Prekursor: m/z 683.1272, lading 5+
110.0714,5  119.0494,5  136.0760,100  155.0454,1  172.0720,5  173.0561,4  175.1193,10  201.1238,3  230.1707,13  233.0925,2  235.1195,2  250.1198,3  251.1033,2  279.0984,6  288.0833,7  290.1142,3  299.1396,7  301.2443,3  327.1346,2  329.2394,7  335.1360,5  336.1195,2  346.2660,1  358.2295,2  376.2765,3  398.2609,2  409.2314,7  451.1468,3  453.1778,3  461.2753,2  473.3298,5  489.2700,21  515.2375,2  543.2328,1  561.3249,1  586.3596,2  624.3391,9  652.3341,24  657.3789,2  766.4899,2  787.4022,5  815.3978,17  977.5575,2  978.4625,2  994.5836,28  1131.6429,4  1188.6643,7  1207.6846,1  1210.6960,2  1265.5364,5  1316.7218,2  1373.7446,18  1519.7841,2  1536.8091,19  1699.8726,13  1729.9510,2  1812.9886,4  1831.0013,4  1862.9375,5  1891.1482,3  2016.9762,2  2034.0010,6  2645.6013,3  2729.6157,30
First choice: (tmt)-VC(cam)YYYDGDIGNYYYGQGHPMK(tmt)PHR
Reliability: high, 99%
Other possibilities: -
Mods: a TMT 6/10/11-plex tag on the N-terminus, carbamidomethylation on C2 and a TMT 6/10/11-plex tag on K21
Molecular formula: C150[13C]8H221N37[15N]2O42S2
Precursor error: -0.3 ppm
Observed mass: 3410.600 Da
Order taken from the database: D6-D8, G10-N11, P19-M20, P22-H23
Ion assignments: 136.0760 Y immonium, 994.5836 y6, 652.3341 b3, 489.2700 b2, 1536.8091 y11, 1373.7446 y10, 815.3978 b4, 1699.8726 y12, 230.1707 tag ion, 175.1193 y1, 624.3391 a3, 288.0833 internal DGD, 409.2314 y3, 329.2394 b1, 1188.6643 y8, 299.1396 internal YY-CO, 279.0984 internal YD, 2034.0010 y15, 172.0720 internal GN, 335.1360 internal GNY, 1862.9375 y13, 1265.5364 b8, 787.4022 a4, 110.0714 H immonium, 1131.6429 y7, 173.0561 internal DG, 451.1468 internal YDGD, 301.2443 a1, 327.1346 internal YY, 251.1033 internal YD-CO, 461.2753 a2, 978.4625 b5, 586.3596 internal PMK(tmt), 1316.7218 y9, 977.5575 y6-NH3, 766.4899 y4, 235.1195 internal HP, 1519.7841 y11-NH3, 2016.9762 y15-NH3, 336.1195 internal YDG

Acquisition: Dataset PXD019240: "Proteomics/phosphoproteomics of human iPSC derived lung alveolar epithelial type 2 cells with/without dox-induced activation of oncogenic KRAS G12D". Derived from Homo sapiens. The protease used was trypsin. Instrument | Q Exactive HF-X. The software merged each recognised isotope cluster into one peak at charge 1.